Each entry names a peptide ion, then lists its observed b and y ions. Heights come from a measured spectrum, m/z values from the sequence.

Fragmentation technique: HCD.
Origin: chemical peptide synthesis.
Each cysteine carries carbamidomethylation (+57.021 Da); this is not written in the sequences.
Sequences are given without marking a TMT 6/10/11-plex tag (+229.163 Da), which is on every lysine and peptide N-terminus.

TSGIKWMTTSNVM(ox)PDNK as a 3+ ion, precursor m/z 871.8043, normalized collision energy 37
(331.218 150)[b1]  (351.703 110)[y4++]  (376.276 380)[y1]  (418.250 40)[b2]  (425.221 40)[y5++]
(473.310 250)[b5++]  (490.319 739)[y2]  (566.350 180)[b6++]  (588.355 120)[b4]  (605.346 130)[y3]
(631.870 280)[b7++]  (682.394 240)[b8++]  (702.398 989)[y4]  (732.918 270)[b9++]  (776.434 260)[b10++]
(833.455 999)[b11++]  (849.434 120)[y5]  (882.990 360)[b12++]  (945.613 60)[b5]  (956.507 50)[b13++]

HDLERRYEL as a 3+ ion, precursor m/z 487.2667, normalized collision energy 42
(132.102 140)[y1]  (184.118 230)[b1++]  (241.632 220)[b2++]  (261.145 10)[y2]  (298.174 30)[b3++]
(362.695 20)[b4++]  (367.229 340)[b1]  (368.709 280)[y5++]  (433.230 500)[y6++]  (440.746 70)[b5++]
(482.256 999)[b2]  (489.772 260)[y7++]  (547.285 40)[y8++]  (580.309 50)[y4]  (724.383 60)[b4]

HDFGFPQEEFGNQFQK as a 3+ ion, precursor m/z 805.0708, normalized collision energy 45
(184.118 10)[b1++]  (241.632 50)[b2++]  (315.166 50)[b3++]  (343.677 190)[b4++]  (367.229 340)[b1]
(376.276 589)[y1]  (417.211 40)[b5++]  (482.256 999)[b2]  (504.334 380)[y2]  (529.766 10)[b7++]
(629.324 360)[b3]  (651.403 250)[y3]  (686.346 989)[b4]  (779.461 40)[y4]  (833.414 579)[b5]
(893.504 20)[y5]  (950.526 40)[y6]  (1058.526 40)[b7]  (1097.594 20)[y7]

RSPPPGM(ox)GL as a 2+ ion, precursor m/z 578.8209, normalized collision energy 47
(132.102 180)[y1]  (189.123 190)[y2]  (334.208 999)[b4++]  (336.159 20)[y3]  (382.734 250)[b5++]
(386.271 270)[b1]  (411.245 370)[b6++]  (473.303 110)[b2]  (484.763 30)[b7++]  (570.356 20)[b3]
(587.286 50)[y6]  (667.409 10)[b4]  (764.462 20)[b5]  (821.483 160)[b6]

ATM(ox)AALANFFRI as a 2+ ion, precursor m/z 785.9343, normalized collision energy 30
(301.207 999)[b1]  (402.255 333)[b2]  (691.365 333)[b5]  (720.387 999)[b11++]

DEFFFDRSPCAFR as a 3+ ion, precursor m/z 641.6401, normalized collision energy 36
(175.119 740)[y1]  (322.187 52)[y2]  (325.658 138)[y5++]  (345.197 241)[b1]  (369.174 34)[y6++]
(393.224 103)[y3]  (447.224 999)[y7++]  (474.240 448)[b2]  (504.738 52)[y8++]  (553.255 121)[y4]
(593.790 276)[b7++]  (621.308 706)[b3]  (637.306 138)[b8++]  (650.308 655)[y5]  (651.806 86)[y10++]
(725.340 276)[y11++]  (737.340 500)[y6]  (765.848 362)[b10++]  (768.377 620)[b4]  (789.862 413)[y12++]
(801.366 258)[b11++]  (874.901 258)[b12++]  (915.445 155)[b5]  (1030.472 431)[b6]

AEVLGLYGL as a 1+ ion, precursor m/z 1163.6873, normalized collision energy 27
(301.207 60)[b1]  (352.187 20)[y3]  (430.250 230)[b2]  (529.318 470)[b3]  (635.376 20)[y6]
(642.402 639)[b4]  (699.424 470)[b5]  (812.508 999)[b6]  (863.487 10)[y8]  (975.571 779)[b7]
(1032.593 230)[b8]

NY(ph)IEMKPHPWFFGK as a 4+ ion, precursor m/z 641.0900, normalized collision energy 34
(290.686 30)[y3++]  (344.213 20)[b1]  (376.276 100)[y1]  (433.297 460)[y2]  (457.260 20)[y5++]
(505.787 539)[y6++]  (517.931 300)[b8+++]  (534.650 20)[y9+++]  (550.282 120)[b9+++]  (580.366 709)[y3]
(587.243 30)[b2]  (612.309 300)[b10+++]  (621.344 270)[y11+++]  (622.843 60)[y8++]  (659.338 649)[b6++]
(661.332 260)[b11+++]  (700.327 20)[b3]  (707.864 50)[b7++]  (710.354 50)[b12+++]  (727.434 709)[y4]
(776.393 999)[b8++]  (829.369 50)[b4]  (913.513 90)[y5]  (917.959 10)[b10++]  (960.410 20)[b5]
(1010.566 80)[y6]

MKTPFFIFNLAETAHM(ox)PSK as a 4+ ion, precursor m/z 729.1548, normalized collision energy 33
(280.684 20)[y3++]  (354.202 10)[y4++]  (359.738 20)[b2++]  (361.211 20)[b1]  (376.276 150)[y1]
(410.262 70)[b3++]  (422.731 60)[y5++]  (463.308 90)[y2]  (532.322 140)[b5++]  (560.361 999)[y3]
(605.857 310)[b6++]  (608.813 10)[y9++]  (662.399 360)[b7++]  (707.396 150)[y4]  (718.469 10)[b2]
(735.933 210)[b8++]  (785.420 40)[b16+++]  (792.954 519)[b9++]  (795.911 20)[y12++]  (819.516 30)[b3]
(844.455 30)[y5]  (849.496 250)[b10++]  (885.015 160)[b11++]  (915.492 20)[y6]  (949.536 130)[b12++]
(1000.060 60)[b13++]  (1035.578 40)[b14++]  (1063.637 20)[b5]  (1145.582 10)[y8]  (1210.706 30)[b6]
(1323.790 30)[b7]  (1470.858 20)[b8]  (1584.901 10)[b9]

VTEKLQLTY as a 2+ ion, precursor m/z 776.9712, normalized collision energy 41
(182.081 80)[y1]  (283.129 70)[y2]  (329.239 480)[b1]  (430.286 250)[b2]  (458.797 420)[b4++]
(515.339 380)[b5++]  (559.329 490)[b3]  (579.368 999)[b6++]  (635.910 170)[b7++]  (686.434 50)[b8++]
(916.587 110)[b4]  (994.613 70)[y6]  (1029.671 50)[b5]  (1123.656 30)[y7]  (1157.729 40)[b6]
(1224.704 90)[y8]

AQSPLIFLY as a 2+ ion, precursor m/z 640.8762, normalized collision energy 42
(182.081 40)[y1]  (295.165 30)[y2]  (301.207 60)[b1]  (429.266 130)[b2]  (516.298 370)[b3]
(613.351 40)[b4]  (726.435 999)[b5]  (839.519 370)[b6]  (986.587 40)[b7]

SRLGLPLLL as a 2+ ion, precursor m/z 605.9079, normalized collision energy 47
(132.102 70)[y1]  (245.186 130)[y2]  (317.202 50)[b1]  (322.208 280)[b4++]  (378.750 250)[b5++]
(427.276 999)[b6++]  (455.323 30)[y4]  (473.303 110)[b2]  (483.819 190)[b7++]  (540.361 20)[b8++]
(586.387 40)[b3]  (643.409 180)[b4]  (756.493 240)[b5]  (853.546 70)[b6]  (966.630 60)[b7]

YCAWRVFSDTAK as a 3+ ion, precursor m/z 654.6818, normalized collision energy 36
(376.276 440)[y1]  (393.234 140)[b1]  (447.313 230)[y2]  (483.745 270)[b5++]  (533.279 40)[b6++]
(548.361 809)[y3]  (553.264 130)[b2]  (576.832 30)[y8++]  (606.813 60)[b7++]  (624.301 390)[b3]
(650.329 40)[b8++]  (663.387 200)[y4]  (669.872 50)[y9++]  (705.391 100)[y10++]  (707.842 999)[b9++]
(750.419 350)[y5]  (758.366 80)[b10++]  (785.406 210)[y11++]  (793.885 60)[b11++]  (810.381 130)[b4]
(897.488 290)[y6]  (996.556 200)[y7]  (1152.657 160)[y8]  (1212.619 20)[b7]  (1414.677 90)[b9]

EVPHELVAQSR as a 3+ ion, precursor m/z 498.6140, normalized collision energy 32
(175.119 80)[y1]  (262.151 20)[y2]  (346.700 599)[b4++]  (359.213 110)[b1]  (390.210 60)[y3]
(411.221 799)[b5++]  (458.281 999)[b2]  (461.247 380)[y4]  (467.763 270)[b6++]  (470.254 40)[y8++]
(517.298 60)[b7++]  (518.780 50)[y9++]  (552.816 20)[b8++]  (555.334 270)[b3]  (560.315 519)[y5]
(660.361 20)[b10++]  (673.399 619)[y6]  (692.393 90)[b4]  (802.442 500)[y7]  (821.435 20)[b5]
(939.501 80)[y8]  (1036.553 20)[y9]